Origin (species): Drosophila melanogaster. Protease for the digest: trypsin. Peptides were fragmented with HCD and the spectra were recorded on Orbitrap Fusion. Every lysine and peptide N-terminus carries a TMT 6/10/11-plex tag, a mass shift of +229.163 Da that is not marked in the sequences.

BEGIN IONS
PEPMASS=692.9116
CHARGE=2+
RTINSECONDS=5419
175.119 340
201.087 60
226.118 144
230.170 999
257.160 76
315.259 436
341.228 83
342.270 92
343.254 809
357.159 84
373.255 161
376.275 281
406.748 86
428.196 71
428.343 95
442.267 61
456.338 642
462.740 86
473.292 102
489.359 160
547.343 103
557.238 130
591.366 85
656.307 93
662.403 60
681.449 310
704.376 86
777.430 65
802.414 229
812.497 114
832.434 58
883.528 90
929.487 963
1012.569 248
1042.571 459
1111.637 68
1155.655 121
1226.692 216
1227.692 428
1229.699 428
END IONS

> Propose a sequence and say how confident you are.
{"ILPQMAEVVR": "99%"}

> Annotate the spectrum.
175.119 [y1] | 373.255 [y3] | 704.376 [y6] | 832.434 [y7] | 929.487 [y8] | 1042.571 [y9] | 343.254 [b1] | 456.338 [b2] | 681.449 [b4] | 812.497 [b5] | 883.528 [b6] | 1012.569 [b7] | 1111.637 [b8] | 257.160 [y2-17] | 315.259 [a1] | 428.343 [a2] | 201.087 [AE internal] | 226.118 [PQ internal] | 357.159 [PQM internal] | 428.196 [PQMA internal] | 557.238 [PQMAE internal] | 656.307 [PQMAEV internal] | 230.170 [whole tag]

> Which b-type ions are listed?
b1, b2, b4, b5, b6, b7 and b8.

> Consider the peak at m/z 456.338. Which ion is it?
It is b2 at m/z 456.338: the first 2 residues (IL), charge 1+.

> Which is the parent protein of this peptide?
AT04450p (CG11891, Q8T4C5), residues 107 to 116 (shared; other genes: 1).

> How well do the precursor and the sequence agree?
The computed m/z is 692.9128; the error is therefore -1.8 ppm.